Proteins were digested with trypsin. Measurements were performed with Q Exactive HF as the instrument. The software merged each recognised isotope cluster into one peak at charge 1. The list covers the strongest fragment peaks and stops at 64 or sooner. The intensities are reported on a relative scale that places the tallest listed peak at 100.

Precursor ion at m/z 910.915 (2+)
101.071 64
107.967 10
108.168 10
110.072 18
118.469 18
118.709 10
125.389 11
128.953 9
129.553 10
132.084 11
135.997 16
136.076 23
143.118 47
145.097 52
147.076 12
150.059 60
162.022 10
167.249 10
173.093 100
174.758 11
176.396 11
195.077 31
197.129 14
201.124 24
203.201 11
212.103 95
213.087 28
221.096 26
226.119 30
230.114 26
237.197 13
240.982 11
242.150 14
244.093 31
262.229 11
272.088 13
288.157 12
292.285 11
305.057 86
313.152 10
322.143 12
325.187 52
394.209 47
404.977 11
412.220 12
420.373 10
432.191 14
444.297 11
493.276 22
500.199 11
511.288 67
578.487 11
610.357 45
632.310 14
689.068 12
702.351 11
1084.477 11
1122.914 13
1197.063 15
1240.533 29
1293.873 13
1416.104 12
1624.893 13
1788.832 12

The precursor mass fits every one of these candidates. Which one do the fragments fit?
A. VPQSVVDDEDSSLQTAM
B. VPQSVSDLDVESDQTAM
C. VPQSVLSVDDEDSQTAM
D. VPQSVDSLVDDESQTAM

Choice A, VPQSVVDDEDSSLQTAM. b and y ions with a match: 9 for A, 7 for B, 7 for C and 7 for D.

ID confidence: secure, 99%
Assigned peaks:
mz,ion
101.07,Imm-Q
150.06,y1
197.13,b2
221.10,y2
288.16,SSL internal
313.15,PQS internal
322.14,y3
325.19,b3
394.21,b4-18
412.22,b4
432.19,y4-18
493.28,b5-18
511.29,b5
610.36,b6
632.31,y6-18
1084.48,b10
1240.53,b12-18